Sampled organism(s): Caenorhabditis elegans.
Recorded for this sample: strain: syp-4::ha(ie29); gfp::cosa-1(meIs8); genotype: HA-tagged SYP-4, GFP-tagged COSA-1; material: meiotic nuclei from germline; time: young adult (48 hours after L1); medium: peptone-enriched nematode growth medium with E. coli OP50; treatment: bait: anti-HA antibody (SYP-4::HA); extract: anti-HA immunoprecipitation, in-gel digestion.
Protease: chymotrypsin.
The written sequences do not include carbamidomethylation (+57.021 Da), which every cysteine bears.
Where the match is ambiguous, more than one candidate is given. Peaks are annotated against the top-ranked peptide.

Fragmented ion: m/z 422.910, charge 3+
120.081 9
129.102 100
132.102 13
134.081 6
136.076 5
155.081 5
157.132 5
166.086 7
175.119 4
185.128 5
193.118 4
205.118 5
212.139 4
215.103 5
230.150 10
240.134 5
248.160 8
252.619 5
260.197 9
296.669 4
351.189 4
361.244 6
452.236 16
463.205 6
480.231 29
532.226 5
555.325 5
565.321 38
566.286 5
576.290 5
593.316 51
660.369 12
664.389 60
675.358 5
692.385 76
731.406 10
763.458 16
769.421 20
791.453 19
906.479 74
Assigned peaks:
  132.102 y1 +L
  260.197 y2 +K
  361.244 y3 +T
  351.189 b3 +HGR
  480.231 b4 +E
  593.316 b5 +I
  692.385 b6 +V
  791.453 b7 +V
  906.479 b8 +D
  463.205 b4-NH3
  576.290 b5-NH3
  675.358 b6-NH3
  452.236 a4
  565.321 a5
  664.389 a6
  763.458 a7
  212.139 int TK-H2O
  215.103 int VD
  230.150 int TK
Potential peptides: {"HGREIVVDTKL": 0.99}
Monoisotopic mass: 1265.7092 Da
Bonds covered: 8 of 10
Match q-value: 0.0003
Order not fixed by the main ion series: H1-R3